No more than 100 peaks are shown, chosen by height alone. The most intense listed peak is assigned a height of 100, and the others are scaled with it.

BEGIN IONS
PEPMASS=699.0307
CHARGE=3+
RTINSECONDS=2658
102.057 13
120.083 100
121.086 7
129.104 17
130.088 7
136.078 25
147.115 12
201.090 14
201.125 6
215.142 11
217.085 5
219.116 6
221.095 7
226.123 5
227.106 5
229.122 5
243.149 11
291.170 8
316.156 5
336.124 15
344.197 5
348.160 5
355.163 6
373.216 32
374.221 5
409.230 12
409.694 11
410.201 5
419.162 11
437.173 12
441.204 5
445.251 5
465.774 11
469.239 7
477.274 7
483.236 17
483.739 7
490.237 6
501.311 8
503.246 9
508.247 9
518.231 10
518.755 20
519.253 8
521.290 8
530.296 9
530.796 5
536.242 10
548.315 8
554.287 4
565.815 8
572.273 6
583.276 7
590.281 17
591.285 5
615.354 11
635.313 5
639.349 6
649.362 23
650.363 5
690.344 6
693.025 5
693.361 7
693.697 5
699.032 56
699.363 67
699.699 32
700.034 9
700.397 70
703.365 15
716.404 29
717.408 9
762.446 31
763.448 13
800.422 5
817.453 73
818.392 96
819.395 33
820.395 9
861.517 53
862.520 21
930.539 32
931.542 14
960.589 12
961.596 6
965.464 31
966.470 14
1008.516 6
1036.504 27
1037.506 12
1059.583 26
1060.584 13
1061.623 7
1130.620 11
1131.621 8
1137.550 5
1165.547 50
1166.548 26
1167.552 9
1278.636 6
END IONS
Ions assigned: 147.115 [y1 +K], 373.216 [y3 +PE], 501.311 [y4 +K], 615.354 [y5 +N], 716.404 [y6 +T], 817.453 [y7 +T], 409.230 [y7 2+], 930.539 [y8 +I], 465.774 [y8 2+], 1059.583 [y9 +E], 530.296 [y9 2+], 1130.620 [y10 +A], 565.815 [y10 2+], 639.349 [y11 2+ +F], 503.246 [b4], 590.281 [b5 +S], 703.365 [b6 +L], 818.392 [b7 +D], 965.464 [b8 +F], 483.236 [b8 2+], 1036.504 [b9 +A], 518.755 [b9 2+], 1165.547 [b10 +E], 583.276 [b10 2+], 1278.636 [b11 +I], 690.344 [b12 2+ +T], 129.104 [y1-H2O], 130.088 [y1-NH3], 800.422 [y7-NH3], 521.290 [y9-H2O 2+], 572.273 [b5-H2O], 1137.550 [a10], 693.025 [prec-H2O 3+], 693.361 [prec-NH3 3+], 699.032 [prec 3+], 201.090 [internal-AE], 201.125 [internal-SL], 215.142 [internal-IT], 219.116 [internal-FA], 227.106 [internal-PE], 229.122 [internal-LD], 243.149 [internal-NK], 316.156 [internal-SLD], 344.197 [internal-TNK], 348.160 [internal-FAE], 102.057 [imm E], 120.083 [imm F], 121.086 [imm F 13C], 374.221 [y3 13C], 483.739 [b8 2+ 13C], 519.253 [b9 2+ 13C], 530.796 [y9 2+ 13C], 591.285 [b5 13C], 693.697 [prec-NH3 3+ 13C], 699.363 [prec 3+ 13C], 699.699 [prec 3+ 13C2], 700.034 [prec 3+ 13C3], 717.408 [y6 13C], 819.395 [b7 13C], 820.395 [b7 13C2], 931.542 [y8 13C], 966.470 [b8 13C], 1037.506 [b9 13C], 1060.584 [y9 13C], 1131.621 [y10 13C], 1166.548 [b10 13C], 1167.552 [b10 13C2]
Likeliest peptide: RNMTSLDFAEITTNKPEK (99%)
Mods: none
Elemental formula: C89H147N25O31S
Monoisotopic mass: 2094.0416 Da
Error: +13.7 ppm
Cleavages seen: 13 of 17
Observed mass: 2094.070 Da
Residues the ladder does not order: R1-T4, P16-E17
Probable co-eluting peptide: YGDTVVLTASVGSK (2+), giving 221.095 [b2], 291.170 [y3], 336.124 [b3], 437.173 [b4], 477.274 [y5], 536.242 [b5], 548.315 [y6], 635.313 [b6], 649.362 [y7], 762.446 [y8], 861.517 [y9], 960.589 [y10]

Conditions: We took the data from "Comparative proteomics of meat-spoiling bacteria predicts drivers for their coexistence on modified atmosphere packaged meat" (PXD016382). Sample details: material: bacterial cells; medium: meat simulation medium; time: exponential growth phase. Protease used: trypsin. Instrument = Q Exactive HF-X; fragmentation = HCD.